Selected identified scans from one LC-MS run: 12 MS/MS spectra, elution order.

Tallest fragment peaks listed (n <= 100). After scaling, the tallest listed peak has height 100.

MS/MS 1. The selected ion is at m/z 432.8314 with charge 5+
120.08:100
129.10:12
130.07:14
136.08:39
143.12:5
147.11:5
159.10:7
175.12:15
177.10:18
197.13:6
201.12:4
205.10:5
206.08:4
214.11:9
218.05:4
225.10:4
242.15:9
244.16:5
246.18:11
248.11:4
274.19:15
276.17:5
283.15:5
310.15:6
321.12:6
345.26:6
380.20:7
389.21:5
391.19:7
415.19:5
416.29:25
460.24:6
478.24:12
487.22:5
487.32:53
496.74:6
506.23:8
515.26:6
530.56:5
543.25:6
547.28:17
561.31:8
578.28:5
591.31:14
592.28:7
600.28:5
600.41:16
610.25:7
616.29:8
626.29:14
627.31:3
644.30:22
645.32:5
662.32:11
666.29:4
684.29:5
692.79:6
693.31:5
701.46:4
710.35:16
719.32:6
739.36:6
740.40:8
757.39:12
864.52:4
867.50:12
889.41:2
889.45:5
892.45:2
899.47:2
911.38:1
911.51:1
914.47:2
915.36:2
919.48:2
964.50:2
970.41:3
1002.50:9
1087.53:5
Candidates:
1) AVDEHNSKEGTKYTLAAVVK (fairly high, 90%)
Calculated mass: 2159.1222 Da | Organism: Cucumis melo | Order taken from the database: A1-E4, H5-N6, S7-K12, A17-V18
Fragment annotation:
* 147.11 = y1+
* 246.18 = y2+
* 416.29 = y4+
* 487.32 = y5+
* 600.41 = y6+
* 701.46 = y7+
* 864.52 = y8+
* 415.19 = b4+
* 666.29 = b6+
* 143.12 = a2+
* 242.15 = int(AAV)
* 136.08 = Imm-Y

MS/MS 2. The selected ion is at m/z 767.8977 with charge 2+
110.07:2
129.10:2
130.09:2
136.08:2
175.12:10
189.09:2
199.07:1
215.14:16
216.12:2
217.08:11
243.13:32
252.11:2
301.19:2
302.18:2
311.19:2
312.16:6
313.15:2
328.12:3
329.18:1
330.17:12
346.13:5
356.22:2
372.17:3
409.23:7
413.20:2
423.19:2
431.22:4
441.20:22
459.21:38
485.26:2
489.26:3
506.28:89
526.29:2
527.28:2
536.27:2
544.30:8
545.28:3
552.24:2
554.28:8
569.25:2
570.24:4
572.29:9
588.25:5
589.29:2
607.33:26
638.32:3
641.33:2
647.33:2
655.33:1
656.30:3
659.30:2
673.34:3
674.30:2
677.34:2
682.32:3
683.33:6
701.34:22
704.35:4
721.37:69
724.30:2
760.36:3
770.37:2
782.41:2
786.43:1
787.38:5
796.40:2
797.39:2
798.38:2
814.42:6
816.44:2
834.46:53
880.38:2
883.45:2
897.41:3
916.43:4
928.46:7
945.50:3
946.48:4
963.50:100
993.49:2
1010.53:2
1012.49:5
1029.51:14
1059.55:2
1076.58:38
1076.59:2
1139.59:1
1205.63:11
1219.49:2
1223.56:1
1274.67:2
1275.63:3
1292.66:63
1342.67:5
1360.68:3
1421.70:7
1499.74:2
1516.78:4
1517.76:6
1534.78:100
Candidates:
1) LESEIEINTPPHR (high, 99%)
Calculated mass: 1533.7787 Da | Organism: Cucumis melo | Order taken from the database: P11-H12
Fragment annotation:
* 175.12 = y1+
* 409.23 = y3+
* 506.28 = y4+
* 607.33 = y5+
* 721.37 = y6+
* 834.46 = y7+
* 963.50 = y8+
* 1076.59 = y9+
* 1205.63 = y10+
* 1292.66 = y11+
* 1421.70 = y12+
* 243.13 = b2+
* 330.17 = b3+
* 459.21 = b4+
* 572.29 = b5+
* 701.34 = b6+
* 814.42 = b7+
* 928.46 = b8+
* 1029.51 = b9+
* 1360.68 = b12+
* 489.26 = y4-NH3+
* 704.35 = y6-NH3+
* 816.44 = y7-H2O+
* 945.50 = y8-H2O+
* 946.48 = y8-NH3+
* 1059.55 = y9-NH3+
* 1275.63 = y11-NH3+
* 638.32 = y11-NH3++
* 441.20 = b4-H2O+
* 554.28 = b5-H2O+
* 683.33 = b6-H2O+
* 796.40 = b7-H2O+
* 1012.49 = b9-NH3+
* 1342.67 = b12-H2O+
* 215.14 = a2+
* 302.18 = a3+
* 544.30 = a5+
* 673.34 = a6+
* 786.43 = a7+
* 1534.78 = p+
* 189.09 = int(ES-CO)
* 199.07 = int(ES-H2O)
* 217.08 = int(ES)
* 313.15 = int(NTP)
* 328.12 = int(ESE-H2O)
* 346.13 = int(ESE)
* 485.26 = int(EIEI)
* 110.07 = Imm-H

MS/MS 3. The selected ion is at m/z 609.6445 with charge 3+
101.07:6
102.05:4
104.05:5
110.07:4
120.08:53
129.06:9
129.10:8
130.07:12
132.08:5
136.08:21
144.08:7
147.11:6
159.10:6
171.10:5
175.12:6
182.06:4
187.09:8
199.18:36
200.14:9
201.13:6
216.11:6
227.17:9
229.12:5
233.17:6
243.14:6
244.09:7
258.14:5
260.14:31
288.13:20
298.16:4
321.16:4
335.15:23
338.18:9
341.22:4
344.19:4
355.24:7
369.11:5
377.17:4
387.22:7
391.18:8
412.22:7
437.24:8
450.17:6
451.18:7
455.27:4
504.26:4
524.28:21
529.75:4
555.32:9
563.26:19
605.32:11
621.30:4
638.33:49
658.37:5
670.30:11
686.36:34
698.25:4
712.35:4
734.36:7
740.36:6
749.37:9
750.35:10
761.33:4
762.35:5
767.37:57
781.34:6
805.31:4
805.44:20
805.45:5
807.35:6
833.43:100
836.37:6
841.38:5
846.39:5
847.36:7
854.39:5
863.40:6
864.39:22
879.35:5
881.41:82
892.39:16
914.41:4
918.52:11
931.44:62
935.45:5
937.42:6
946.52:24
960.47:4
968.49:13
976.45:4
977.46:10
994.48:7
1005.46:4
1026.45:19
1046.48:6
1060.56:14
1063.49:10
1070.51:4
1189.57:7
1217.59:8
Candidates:
1) VLRGEMFINENSVYR (high, 99%)
Calculated mass: 1825.9145 Da | Order taken from the database: V1-E5
Fragment annotation:
* 175.12 = y1+
* 338.18 = y2+
* 437.24 = y3+
* 524.28 = y4+
* 638.33 = y5+
* 767.37 = y6+
* 881.41 = y7+
* 994.48 = y8+
* 555.32 = b5+
* 686.36 = b6+
* 833.43 = b7+
* 946.52 = b8+
* 1060.56 = b9+
* 321.16 = y2-NH3+
* 621.30 = y5-NH3+
* 749.37 = y6-H2O+
* 750.35 = y6-NH3+
* 863.40 = y7-H2O+
* 864.39 = y7-NH3+
* 977.46 = y8-NH3+
* 658.37 = a6+
* 805.44 = a7+
* 918.52 = a8+
* 244.09 = int(NE)
* 102.05 = Imm-E
* 104.05 = Imm-M
* 120.08 = Imm-F
* 136.08 = Imm-Y

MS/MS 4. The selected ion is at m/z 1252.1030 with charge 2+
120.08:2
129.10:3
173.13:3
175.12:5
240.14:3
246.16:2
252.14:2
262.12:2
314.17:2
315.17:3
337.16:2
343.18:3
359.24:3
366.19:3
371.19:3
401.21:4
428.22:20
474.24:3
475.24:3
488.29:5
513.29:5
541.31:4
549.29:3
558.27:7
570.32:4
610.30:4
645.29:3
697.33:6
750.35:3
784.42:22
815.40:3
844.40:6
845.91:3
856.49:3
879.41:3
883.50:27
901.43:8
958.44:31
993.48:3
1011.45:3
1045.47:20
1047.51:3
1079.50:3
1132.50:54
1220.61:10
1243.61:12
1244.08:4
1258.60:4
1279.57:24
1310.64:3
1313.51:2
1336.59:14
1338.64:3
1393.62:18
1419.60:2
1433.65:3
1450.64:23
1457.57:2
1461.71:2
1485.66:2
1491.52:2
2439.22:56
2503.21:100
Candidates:
1) [+42.0106]-ATVGGIKDVPSNENSIEM[+15.9949]DELAR (high, 99%)
Calculated mass: 2502.1908 Da | Organism: Cucumis melo | Order taken from the database: A1-V3, I6-D8, P10-E13, S15-E17, M18-D19, L21-A22
Fragment annotation:
* 175.12 = y1+
* 359.24 = y3+
* 488.29 = y4+
* 750.35 = y6+
* 1079.50 = y9+
* 314.17 = b3+
* 371.19 = b4+
* 428.22 = b5+
* 784.42 = b8+
* 883.50 = b9+
* 1310.64 = b13+
* 1258.60 = y11-CH4SO+
* 1419.60 = y12-NH3+
* 1243.61 = p-NH3++
* 2503.21 = p+

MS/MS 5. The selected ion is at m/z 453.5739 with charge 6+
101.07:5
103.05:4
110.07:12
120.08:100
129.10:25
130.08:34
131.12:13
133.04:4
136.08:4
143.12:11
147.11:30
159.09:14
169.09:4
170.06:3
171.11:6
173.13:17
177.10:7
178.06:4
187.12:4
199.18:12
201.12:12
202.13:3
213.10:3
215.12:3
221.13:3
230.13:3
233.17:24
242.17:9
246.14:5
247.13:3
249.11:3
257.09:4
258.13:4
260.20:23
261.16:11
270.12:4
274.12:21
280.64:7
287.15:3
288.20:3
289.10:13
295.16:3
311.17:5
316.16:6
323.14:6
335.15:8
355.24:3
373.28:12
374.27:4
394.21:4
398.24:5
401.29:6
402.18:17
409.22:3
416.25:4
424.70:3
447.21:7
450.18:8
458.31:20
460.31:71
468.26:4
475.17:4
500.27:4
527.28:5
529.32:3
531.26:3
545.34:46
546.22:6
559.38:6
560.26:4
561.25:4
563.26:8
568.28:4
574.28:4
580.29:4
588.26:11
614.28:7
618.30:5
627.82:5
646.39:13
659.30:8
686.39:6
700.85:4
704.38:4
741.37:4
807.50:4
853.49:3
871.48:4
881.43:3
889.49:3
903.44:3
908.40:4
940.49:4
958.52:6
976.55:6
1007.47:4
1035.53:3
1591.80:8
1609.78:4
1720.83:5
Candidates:
1) LC[+57.0215]QWAVAEHNKQGHHLTFVSLLK (high, 99%)
Calculated mass: 2715.4068 Da | Organism: Cucumis melo | Order taken from the database: L1-C2, V6-H14, H15-L16, T17-F18
Fragment annotation:
* 147.11 = y1+
* 260.20 = y2+
* 373.28 = y3+
* 460.31 = y4+
* 559.38 = y5+
* 807.50 = y7+
* 529.32 = y9++
* 274.12 = b2+
* 402.18 = b3+
* 588.26 = b4+
* 659.30 = b5+
* 129.10 = y1-H2O+
* 871.48 = y15-NH3++
* 475.17 = int(C[+57.0215]QW)
* 110.07 = Imm-H
* 120.08 = Imm-F
* 133.04 = Imm-C(cam)

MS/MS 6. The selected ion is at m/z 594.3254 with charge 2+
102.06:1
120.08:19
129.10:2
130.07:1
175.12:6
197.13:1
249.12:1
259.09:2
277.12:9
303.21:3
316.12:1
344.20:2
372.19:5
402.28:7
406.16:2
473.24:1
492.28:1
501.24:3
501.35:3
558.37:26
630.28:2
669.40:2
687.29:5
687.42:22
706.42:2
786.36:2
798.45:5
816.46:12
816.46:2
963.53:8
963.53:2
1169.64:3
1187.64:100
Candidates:
1) [-17.0265]-QLFEEGVVKR (high, 99%)
Calculated mass: 1186.6346 Da | Order taken from the database: Q1-L2
Fragment annotation:
* 175.12 = y1+
* 303.21 = y2+
* 402.28 = y3+
* 501.35 = y4+
* 558.37 = y5+
* 687.42 = y6+
* 816.46 = y7+
* 963.53 = y8+
* 372.19 = b3+
* 501.24 = b4+
* 630.28 = b5+
* 687.29 = b6+
* 786.36 = b7+
* 669.40 = y6-H2O+
* 798.45 = y7-H2O+
* 197.13 = a2+
* 344.20 = a3+
* 1187.64 = p+
* 249.12 = int(FE-CO)
* 259.09 = int(EE)
* 277.12 = int(FE)
* 406.16 = int(FEE)
* 102.06 = Imm-E
* 120.08 = Imm-F

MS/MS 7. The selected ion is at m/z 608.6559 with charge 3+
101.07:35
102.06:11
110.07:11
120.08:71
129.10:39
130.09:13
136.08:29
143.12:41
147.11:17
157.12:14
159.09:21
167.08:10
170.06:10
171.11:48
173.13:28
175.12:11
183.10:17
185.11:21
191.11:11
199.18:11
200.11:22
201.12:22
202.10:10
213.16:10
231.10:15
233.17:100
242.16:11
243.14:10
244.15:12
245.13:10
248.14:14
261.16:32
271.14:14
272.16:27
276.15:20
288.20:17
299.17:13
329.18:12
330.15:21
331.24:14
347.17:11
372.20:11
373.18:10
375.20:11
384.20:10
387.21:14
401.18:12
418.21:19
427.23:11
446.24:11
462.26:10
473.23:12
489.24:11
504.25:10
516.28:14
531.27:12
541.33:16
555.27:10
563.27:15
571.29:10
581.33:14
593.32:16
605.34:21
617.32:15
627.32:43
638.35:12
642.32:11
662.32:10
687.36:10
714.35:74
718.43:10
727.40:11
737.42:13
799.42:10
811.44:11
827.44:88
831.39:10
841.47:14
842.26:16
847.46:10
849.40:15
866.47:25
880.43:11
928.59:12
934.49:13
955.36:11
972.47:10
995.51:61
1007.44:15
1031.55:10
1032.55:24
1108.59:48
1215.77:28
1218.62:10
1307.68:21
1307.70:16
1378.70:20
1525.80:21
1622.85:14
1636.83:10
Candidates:
1) VAQFAAQLEEYDKAIK (high, 99%)
Calculated mass: 1822.9465 Da | Organism: Cucumis melo | Order taken from the database: V1-A2, A6-Q7, Y11-K13, A14-I15
Fragment annotation:
* 147.11 = y1+
* 331.24 = y3+
* 737.42 = y6+
* 866.47 = y7+
* 995.51 = y8+
* 1108.59 = y9+
* 1307.68 = y11+
* 1378.70 = y12+
* 1525.80 = y13+
* 827.44 = y14++
* 171.11 = b2+
* 299.17 = b3+
* 446.24 = b4+
* 129.10 = y1-H2O+
* 130.09 = y1-NH3+
* 1218.62 = y10-H2O+
* 1636.83 = y14-NH3+
* 571.29 = b6-NH3+
* 811.44 = b8-H2O+
* 143.12 = a2+
* 271.14 = int(AAQ)
* 347.17 = int(AQF)
* 418.21 = int(AQFA)
* 101.07 = Imm-Q
* 102.06 = Imm-E
* 120.08 = Imm-F
* 136.08 = Imm-Y

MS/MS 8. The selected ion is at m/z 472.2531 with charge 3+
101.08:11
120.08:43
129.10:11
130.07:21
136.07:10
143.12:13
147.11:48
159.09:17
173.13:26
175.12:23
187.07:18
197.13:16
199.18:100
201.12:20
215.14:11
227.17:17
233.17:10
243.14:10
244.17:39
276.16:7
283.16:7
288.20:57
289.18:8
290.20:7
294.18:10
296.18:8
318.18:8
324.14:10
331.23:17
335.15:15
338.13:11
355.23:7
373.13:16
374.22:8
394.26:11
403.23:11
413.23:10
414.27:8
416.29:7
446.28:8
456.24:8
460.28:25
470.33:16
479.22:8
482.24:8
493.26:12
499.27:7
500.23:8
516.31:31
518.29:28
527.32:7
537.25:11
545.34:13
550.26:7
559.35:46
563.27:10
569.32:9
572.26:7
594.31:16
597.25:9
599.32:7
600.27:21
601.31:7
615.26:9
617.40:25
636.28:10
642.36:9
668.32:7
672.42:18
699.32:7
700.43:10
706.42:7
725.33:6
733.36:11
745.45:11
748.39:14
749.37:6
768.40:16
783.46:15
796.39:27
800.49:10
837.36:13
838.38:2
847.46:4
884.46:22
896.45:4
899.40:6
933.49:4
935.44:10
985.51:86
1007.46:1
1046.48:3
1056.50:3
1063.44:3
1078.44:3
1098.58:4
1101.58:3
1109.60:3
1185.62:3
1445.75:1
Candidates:
1) EIADADQLVEAIK (high, 99%)
Calculated mass: 1413.7351 Da | Organism: Cucumis melo | Order taken from the database: E1-I2, D4-A5, A11-I12
Fragment annotation:
* 147.11 = y1+
* 331.23 = y3+
* 460.28 = y4+
* 559.35 = y5+
* 672.42 = y6+
* 800.49 = y7+
* 1101.58 = y10+
* 243.14 = b2+
* 500.23 = b5+
* 615.26 = b6+
* 129.10 = y1-H2O+
* 783.46 = y7-NH3+
* 597.25 = b6-H2O+
* 838.38 = b8-H2O+
* 215.14 = a2+

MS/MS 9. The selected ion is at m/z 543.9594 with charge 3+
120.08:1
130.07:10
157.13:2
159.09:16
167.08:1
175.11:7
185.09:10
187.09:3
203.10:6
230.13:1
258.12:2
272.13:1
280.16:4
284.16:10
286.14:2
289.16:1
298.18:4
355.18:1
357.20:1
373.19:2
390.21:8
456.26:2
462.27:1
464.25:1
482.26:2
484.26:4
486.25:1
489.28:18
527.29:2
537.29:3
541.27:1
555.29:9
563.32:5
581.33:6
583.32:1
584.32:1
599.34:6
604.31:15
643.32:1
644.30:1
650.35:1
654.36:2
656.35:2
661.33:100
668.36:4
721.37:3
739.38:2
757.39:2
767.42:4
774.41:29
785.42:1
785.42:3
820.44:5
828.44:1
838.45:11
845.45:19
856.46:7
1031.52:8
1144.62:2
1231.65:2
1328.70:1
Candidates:
1) TTVPSIWAIGDVTNR (high, 99%)
Calculated mass: 1628.8522 Da | Organism: Cucumis melo | Order taken from the database: N14-R15
Fragment annotation:
* 289.16 = y2+
* 390.21 = y3+
* 489.28 = y4+
* 604.31 = y5+
* 661.33 = y6+
* 774.41 = y7+
* 845.45 = y8+
* 1031.52 = y9+
* 1144.62 = y10+
* 1231.65 = y11+
* 1328.70 = y12+
* 203.10 = b2+
* 486.25 = b5+
* 599.34 = b6+
* 785.42 = b7+
* 856.46 = b8+
* 272.13 = y2-NH3+
* 373.19 = y3-NH3+
* 643.32 = y6-H2O+
* 644.30 = y6-NH3+
* 757.39 = y7-NH3+
* 656.35 = y12-NH3++
* 185.09 = b2-H2O+
* 284.16 = b3-H2O+
* 581.33 = b6-H2O+
* 767.42 = b7-H2O+
* 838.45 = b8-H2O+
* 230.13 = int(WA-CO)
* 258.12 = int(WA)
* 280.16 = int(TVP-H2O)
* 298.18 = int(TVP)
* 484.26 = int(PSIW)
* 555.29 = int(PSIWA)
* 159.09 = Imm-W

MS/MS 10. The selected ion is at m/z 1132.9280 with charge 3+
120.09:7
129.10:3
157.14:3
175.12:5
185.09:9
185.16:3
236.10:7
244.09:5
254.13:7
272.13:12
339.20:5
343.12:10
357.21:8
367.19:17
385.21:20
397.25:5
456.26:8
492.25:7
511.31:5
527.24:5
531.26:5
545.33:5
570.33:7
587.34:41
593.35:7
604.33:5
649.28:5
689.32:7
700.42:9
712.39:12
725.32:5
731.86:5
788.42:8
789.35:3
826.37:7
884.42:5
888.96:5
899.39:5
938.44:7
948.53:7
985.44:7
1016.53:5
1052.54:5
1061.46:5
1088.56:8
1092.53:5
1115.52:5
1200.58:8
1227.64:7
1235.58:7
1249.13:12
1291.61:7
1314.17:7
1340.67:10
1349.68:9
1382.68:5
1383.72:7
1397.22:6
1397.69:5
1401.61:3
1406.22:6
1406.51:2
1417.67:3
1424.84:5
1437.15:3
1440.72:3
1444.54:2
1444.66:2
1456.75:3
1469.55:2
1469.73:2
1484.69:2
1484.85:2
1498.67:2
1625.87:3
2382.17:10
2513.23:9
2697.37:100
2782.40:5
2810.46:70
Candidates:
1) VLDHKHPFNSWTLLSFEC[+57.0215]STLLALPSSLAL (fairly high, 90%)
Calculated mass: 3395.7588 Da | Organism: Cucumis melo | Order taken from the database: V1-K5, H6-N9, S10-T12, L14-T20, L22-A23, P25-L30
Fragment annotation:
* 587.34 = y6+
* 700.42 = y7+
* 593.35 = b5+
* 1088.56 = b9+
* 731.86 = b12++
* 788.42 = b13++
* 1200.58 = b20++
* 2513.23 = b21+
* 2697.37 = b23+
* 2810.46 = b24+
* 1456.75 = y14-H2O+
* 712.39 = b6-H2O+
* 2382.17 = b20-H2O+
* 1340.67 = b23-NH3++
* 1397.22 = b24-NH3++
* 185.16 = a2+
* 185.09 = int(PS)
* 272.13 = int(PSS)
* 385.21 = int(LPSS)

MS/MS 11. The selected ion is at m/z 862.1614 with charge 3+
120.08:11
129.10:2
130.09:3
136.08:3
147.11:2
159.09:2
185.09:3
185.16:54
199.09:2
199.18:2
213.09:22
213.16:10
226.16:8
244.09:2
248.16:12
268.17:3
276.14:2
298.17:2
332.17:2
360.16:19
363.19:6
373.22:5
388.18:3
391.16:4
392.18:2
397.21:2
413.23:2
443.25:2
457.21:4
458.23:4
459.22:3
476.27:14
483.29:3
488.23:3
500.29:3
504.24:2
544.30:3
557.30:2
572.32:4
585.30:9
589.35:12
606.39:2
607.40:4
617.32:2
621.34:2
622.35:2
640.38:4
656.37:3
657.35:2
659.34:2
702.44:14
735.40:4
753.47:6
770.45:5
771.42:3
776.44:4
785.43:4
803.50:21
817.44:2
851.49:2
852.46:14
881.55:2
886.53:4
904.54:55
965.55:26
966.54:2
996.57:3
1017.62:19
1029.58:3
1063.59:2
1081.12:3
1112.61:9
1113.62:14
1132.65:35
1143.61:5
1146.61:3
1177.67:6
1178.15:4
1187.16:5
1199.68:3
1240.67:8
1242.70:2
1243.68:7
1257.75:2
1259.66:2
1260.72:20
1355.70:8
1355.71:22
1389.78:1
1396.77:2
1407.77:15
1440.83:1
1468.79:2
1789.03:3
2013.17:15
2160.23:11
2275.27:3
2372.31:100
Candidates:
1) VIPDFPKPGILFQDITTLLLDTK (high, 99%)
Calculated mass: 2583.4564 Da | Organism: Cucumis melo | Order taken from the database: V1-I2, P6-L11
Fragment annotation:
* 147.11 = y1+
* 248.16 = y2+
* 363.19 = y3+
* 476.27 = y4+
* 589.35 = y5+
* 702.44 = y6+
* 803.50 = y7+
* 904.54 = y8+
* 1017.62 = y9+
* 1132.65 = y10+
* 1260.72 = y11+
* 1407.77 = y12+
* 2013.17 = y18+
* 2160.23 = y19+
* 2275.27 = y20+
* 2372.31 = y21+
* 213.16 = b2+
* 129.10 = y1-H2O+
* 130.09 = y1-NH3+
* 886.53 = y8-H2O+
* 1242.70 = y11-H2O+
* 1243.68 = y11-NH3+
* 622.35 = y11-NH3++
* 1389.78 = y12-H2O+
* 1177.67 = y21-H2O++
* 1178.15 = y21-NH3++
* 185.16 = a2+
* 185.09 = int(PD-CO)
* 213.09 = int(PD)
* 226.16 = int(PK)
* 244.09 = int(QD)
* 268.17 = int(PGI)
* 276.14 = int(FQ)
* 360.16 = int(PDF)
* 373.22 = int(FPK)
* 391.16 = int(FQD)
* 443.25 = int(LLDT)
* 457.21 = int(PDFP)
* 458.23 = int(QDIT)
* 585.30 = int(PDFPK)
* 606.39 = int(PKPGIL)
* 120.08 = Imm-F

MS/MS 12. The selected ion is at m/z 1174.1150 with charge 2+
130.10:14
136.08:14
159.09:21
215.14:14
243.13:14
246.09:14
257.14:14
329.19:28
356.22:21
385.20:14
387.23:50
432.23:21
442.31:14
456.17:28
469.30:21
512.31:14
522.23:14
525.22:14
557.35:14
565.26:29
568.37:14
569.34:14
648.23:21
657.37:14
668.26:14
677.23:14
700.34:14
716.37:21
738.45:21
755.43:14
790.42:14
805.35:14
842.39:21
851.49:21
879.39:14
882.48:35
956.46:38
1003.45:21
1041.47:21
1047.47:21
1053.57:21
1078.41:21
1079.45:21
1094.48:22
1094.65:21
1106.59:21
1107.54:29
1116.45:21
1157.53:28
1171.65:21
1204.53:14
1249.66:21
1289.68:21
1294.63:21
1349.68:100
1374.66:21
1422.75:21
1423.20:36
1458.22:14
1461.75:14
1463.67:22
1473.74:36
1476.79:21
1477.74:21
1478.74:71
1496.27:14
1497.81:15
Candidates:
1) LELLVDSVEPLIFQWMETGK (fairly high, 90%)
Calculated mass: 2346.2181 Da | Organism: Cucumis melo | Order taken from the database: L1-E2, D6-V8, P10-F13, Q14-W15, M16-K20
Fragment annotation:
* 565.26 = y5+
* 879.39 = y7+
* 1349.68 = y11+
* 1478.74 = y12+
* 243.13 = b2+
* 356.22 = b3+
* 469.30 = b4+
* 568.37 = b5+
* 851.49 = b8-H2O+
* 215.14 = a2+
* 159.09 = Imm-W

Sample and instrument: In terms of species, the sample is from Cucumis melo var. momordica. The study characterises the proteome of extracellular vesicles isolated from melon phloem sap and asks how it changes in response to aphid infestation. Vesicle samples from aphid-infested and non-infested plants were analysed; each run holds two pooled samples, with two runs per condition. Sample details: material: phloem sap extracellular vesicles. Proteins were subjected to digestion with trypsin. Spectra were acquired on TripleTOF 5600.